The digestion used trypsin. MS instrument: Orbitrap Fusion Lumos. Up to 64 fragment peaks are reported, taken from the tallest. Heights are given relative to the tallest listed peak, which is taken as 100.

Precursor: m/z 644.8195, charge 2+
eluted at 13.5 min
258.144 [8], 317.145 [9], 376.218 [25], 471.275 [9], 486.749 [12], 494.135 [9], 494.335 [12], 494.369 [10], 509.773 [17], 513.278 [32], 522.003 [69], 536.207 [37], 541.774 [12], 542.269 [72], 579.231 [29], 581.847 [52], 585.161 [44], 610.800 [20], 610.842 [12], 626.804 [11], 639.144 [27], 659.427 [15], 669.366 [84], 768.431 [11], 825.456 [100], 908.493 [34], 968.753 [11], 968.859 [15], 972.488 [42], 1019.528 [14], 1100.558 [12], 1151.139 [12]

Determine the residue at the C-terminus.
Lysine, i.e. K.

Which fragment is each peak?
m/z 376.218: y3 +TQK
m/z 513.278: y4 +H
m/z 669.366: y6 +GV
m/z 768.431: y7 +V
m/z 825.456: y8 +G
m/z 972.488: y9 +M(ox)
m/z 486.749: y9++
m/z 1100.558: y10 +Q
m/z 317.145: b3 +TSQ
m/z 258.144: y2-NH3
m/z 908.493: y9-CH4SO
m/z 541.774: y10-H2O++
m/z 542.269: y10-NH3++

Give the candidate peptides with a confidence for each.
TSQM(ox)GVGVHTQK [confident]

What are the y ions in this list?
y3, y4, y6, y7, y8, y9 and y10.

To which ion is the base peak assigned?
The peak at m/z 825.456 is the ion y8, which here means the last 8 residues (GVGVHTQK), charge 1+.

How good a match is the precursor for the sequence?
Theoretical m/z 644.8193; mass error +0.2 ppm.

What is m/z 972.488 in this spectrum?
Peak at m/z 972.488, assigned y9: the last 9 residues (MGVGVHTQK), charge 1+.